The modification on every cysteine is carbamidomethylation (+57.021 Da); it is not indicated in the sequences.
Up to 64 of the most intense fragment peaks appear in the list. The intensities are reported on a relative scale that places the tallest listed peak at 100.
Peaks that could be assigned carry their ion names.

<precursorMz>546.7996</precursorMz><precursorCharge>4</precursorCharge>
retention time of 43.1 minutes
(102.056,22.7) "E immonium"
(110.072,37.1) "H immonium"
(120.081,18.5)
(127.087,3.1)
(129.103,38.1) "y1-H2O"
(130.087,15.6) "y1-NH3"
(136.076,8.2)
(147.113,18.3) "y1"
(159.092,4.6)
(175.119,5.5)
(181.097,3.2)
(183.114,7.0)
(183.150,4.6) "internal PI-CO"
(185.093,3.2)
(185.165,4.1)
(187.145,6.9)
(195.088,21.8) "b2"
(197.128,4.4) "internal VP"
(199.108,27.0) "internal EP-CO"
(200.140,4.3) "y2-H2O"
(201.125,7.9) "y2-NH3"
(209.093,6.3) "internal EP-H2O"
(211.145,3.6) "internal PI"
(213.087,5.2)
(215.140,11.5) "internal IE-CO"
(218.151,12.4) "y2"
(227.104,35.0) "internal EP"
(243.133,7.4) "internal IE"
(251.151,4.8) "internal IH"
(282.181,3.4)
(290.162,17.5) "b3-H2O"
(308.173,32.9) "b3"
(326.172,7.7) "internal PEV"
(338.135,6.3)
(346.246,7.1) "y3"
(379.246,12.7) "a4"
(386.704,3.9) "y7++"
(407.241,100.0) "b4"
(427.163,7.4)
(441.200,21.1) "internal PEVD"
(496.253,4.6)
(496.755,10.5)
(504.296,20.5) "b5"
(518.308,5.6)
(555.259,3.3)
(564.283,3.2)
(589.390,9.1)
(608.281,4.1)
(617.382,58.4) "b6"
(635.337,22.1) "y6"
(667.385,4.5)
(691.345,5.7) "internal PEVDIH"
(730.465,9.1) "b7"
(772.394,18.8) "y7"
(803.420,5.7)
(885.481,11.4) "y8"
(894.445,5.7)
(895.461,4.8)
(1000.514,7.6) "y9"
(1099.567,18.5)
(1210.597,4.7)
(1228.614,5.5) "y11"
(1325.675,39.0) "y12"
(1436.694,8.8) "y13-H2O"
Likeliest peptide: HGLVPIIEPEVDIHSSDKAK - 99%
PTMs: none | Precursor mass error: +4.9 ppm | Intensity explained: 80% | Bond coverage: 15 of 19 | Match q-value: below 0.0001 | Measured neutral mass: 2183.169 Da

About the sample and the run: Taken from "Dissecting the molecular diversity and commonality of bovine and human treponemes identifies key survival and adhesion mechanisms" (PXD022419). Conditions of this sample: material: cell pellet. The proteins underwent trypsin digestion. Data acquired on Q Exactive.